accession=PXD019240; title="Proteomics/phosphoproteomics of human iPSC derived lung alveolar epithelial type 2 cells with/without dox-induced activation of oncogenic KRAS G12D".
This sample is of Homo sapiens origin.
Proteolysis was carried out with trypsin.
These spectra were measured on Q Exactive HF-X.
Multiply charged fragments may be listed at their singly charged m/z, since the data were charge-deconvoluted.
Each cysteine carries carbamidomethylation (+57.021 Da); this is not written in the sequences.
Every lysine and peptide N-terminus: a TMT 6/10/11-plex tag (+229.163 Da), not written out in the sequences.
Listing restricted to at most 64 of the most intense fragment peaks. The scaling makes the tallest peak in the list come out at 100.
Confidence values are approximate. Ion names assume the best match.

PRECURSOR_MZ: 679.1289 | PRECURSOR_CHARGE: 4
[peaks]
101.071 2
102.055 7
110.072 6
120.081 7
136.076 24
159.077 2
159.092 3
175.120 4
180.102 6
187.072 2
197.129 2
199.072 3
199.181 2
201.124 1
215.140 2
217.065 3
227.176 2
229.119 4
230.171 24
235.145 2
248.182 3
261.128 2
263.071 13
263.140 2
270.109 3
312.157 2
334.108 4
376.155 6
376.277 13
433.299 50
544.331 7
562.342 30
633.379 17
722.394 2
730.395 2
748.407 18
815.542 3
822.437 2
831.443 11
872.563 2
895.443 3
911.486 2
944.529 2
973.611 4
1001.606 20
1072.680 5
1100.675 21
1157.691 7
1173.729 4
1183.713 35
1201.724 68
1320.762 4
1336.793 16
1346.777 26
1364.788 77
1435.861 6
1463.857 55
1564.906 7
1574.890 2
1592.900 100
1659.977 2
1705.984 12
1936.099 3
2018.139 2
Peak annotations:
imm(E) 102.055
imm(Y) 136.076
int GE-CO 159.077
int GE 187.072
int LL-CO 199.181
int VT 201.124
int LL 227.176
int EV 229.119
cleaved tag 230.171
int YV-CO 235.145
int LM[Oxidation] 261.128
int M[Oxidation]D 263.071
int YV 263.140
int M[Oxidation]DA 334.108
int LM[Oxidation]D 376.155
y1 376.277
y2 433.299
y3-H2O 544.331
y3 562.342
y4 633.379
y5-H2O 730.395
y5 748.407
b3 815.542
y6-CH4SO 831.443
b4 872.563
y6 895.443
y7-CH4SO 944.529
a5 973.611
b5 1001.606
a6 1072.680
b6 1100.675
a7 1173.729
b7-H2O 1183.713
b7 1201.724
a8 1336.793
b8-H2O 1346.777
b8 1364.788
a9 1435.861
b9 1463.857
a10 1564.906
b10-H2O 1574.890
b10 1592.900
b11 1705.984
Top candidate: EKVGEVTYVELLM[Oxidation]DAEGK [99%]
PTMs: oxidation on M13 | Theoretical neutral mass: 2712.4864 Da | Error: +0.0 ppm | Matched intensity: 91% | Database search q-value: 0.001 | Protein's organism: Homo sapiens | Precursor neutral mass: 2712.486 Da | Residues whose order the peaks leave open: E1-V3